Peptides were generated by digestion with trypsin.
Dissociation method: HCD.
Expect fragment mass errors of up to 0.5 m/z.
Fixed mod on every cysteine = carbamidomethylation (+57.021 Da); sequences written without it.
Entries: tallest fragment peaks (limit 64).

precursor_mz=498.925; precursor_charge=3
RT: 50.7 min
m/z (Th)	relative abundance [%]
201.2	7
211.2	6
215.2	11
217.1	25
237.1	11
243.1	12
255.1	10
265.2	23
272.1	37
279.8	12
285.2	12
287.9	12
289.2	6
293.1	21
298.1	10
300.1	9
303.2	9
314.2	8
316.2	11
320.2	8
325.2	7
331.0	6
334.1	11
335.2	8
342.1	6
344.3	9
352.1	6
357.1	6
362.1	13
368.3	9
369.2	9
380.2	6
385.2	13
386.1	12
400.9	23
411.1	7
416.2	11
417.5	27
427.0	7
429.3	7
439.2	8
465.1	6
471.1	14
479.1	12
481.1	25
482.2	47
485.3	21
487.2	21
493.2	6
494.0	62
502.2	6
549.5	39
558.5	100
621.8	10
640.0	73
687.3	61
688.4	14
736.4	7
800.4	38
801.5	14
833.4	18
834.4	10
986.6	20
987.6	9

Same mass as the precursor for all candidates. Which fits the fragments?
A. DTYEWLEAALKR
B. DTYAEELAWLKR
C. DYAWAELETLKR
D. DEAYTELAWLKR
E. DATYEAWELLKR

A fits best. Count of matched b and y ions: 14 for A, 6 for B, 4 for C, 4 for D and 4 for E.

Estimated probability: 99%
Annotation: 303.2 (y2+); 416.2 (y3+); 487.2 (y4+); 279.8 (y5++); 687.3 (y6+); 344.3 (y6++); 800.4 (y7+); 400.9 (y7++); 986.6 (y8+); 494.0 (y8++); 640.0 (y10++); 427.0 (y10+++); 217.1 (b2+); 380.2 (b3+); 285.2 (y2-H2O+); 549.5 (y9-H2O++); 362.1 (b3-H2O+); 352.1 (a3+); 481.1 (a4+); 558.5 (y9++ or y5+); 688.4 (y6+ iso1); 801.5 (y7+ iso1); 987.6 (y8+ iso1)